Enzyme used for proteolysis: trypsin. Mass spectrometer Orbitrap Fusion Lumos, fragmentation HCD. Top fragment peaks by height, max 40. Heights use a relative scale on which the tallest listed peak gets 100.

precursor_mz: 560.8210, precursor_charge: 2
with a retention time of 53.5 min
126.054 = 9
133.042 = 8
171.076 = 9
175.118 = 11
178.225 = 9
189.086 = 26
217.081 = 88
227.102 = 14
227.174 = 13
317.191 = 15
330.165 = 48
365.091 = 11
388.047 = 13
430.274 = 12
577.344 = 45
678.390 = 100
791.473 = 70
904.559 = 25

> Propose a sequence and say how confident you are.
SEILTFLAAR
Match confidence: confident

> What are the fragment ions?
175.118 -> y1, 189.086 -> a2, 217.081 -> b2, 227.174 -> int(IL), 317.191 -> y3, 330.165 -> b3, 430.274 -> y4, 577.344 -> y5, 678.390 -> y6, 791.473 -> y7, 904.559 -> y8

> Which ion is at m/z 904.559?
For m/z 904.559, the assignment is y8: the last 8 residues (ILTFLAAR), charge 1+.

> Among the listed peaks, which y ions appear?
y1, y3, y4, y5, y6, y7 and y8.

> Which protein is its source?
Hydrolase (MSMEI_1913, I7FA22), residues 243 to 252 (shared; other genes: 1).